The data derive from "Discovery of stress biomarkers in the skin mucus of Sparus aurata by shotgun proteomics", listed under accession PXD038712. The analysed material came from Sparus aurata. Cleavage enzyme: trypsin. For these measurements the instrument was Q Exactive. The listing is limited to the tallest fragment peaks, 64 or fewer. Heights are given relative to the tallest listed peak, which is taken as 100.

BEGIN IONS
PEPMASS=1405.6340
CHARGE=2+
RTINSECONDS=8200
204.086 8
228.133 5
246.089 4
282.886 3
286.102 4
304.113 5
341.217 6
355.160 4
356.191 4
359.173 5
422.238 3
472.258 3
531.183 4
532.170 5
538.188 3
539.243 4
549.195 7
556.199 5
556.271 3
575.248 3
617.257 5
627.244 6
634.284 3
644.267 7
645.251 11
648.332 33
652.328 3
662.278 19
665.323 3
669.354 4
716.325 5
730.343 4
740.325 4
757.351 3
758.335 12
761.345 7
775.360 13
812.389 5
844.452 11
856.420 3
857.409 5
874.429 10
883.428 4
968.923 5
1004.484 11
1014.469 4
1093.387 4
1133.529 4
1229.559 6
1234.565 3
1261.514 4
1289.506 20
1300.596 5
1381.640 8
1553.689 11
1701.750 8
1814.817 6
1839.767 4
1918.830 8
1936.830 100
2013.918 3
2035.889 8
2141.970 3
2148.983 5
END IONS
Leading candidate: SSEMNILVPGNDGDFTEC[Carbamidomethyl]PVPEQFK
Confidence: 99%
Mods: carbamidomethylation on C18
Elemental formula: C121H184N30O43S2
Theoretical neutral mass: 2809.2575 Da
Error: -1.4 ppm
Explained intensity: 72%
Backbone bonds with an ion: 14 of 24
From protein: Adenylyl cyclase-associated protein (CAP1, A0A671U7N5)
Position in protein: 436-460
Species: Sparus aurata
Identified fragments: 228.133 (internal NI), 246.089 (internal MN), 286.102 (b3-H2O), 304.113 (b3), 341.217 (internal NIL), 355.160 (internal PEQ), 359.173 (internal MNI), 422.238 (y3), 472.258 (internal MNIL), 531.183 (b5-H2O), 532.170 (b5-NH3), 549.195 (b5), 556.199 (internal PGNDGD), 634.284 (a6), 644.267 (b6-H2O), 645.251 (b6-NH3), 648.332 (y5), 662.278 (b6), 740.325 (y12-NH3++), 757.351 (b7-H2O), 758.335 (b7-NH3), 775.360 (b7), 844.452 (y7), 856.420 (b8-H2O), 857.409 (b8-NH3), 874.429 (b8), 968.923 (y17++), 1004.484 (y8), 1133.529 (y9), 1234.565 (y10), 1381.640 (y11), 1553.689 (y13), 1839.767 (y16), 1918.830 (y17-H2O), 1936.830 (y17), 2035.889 (y18), 2148.983 (y19)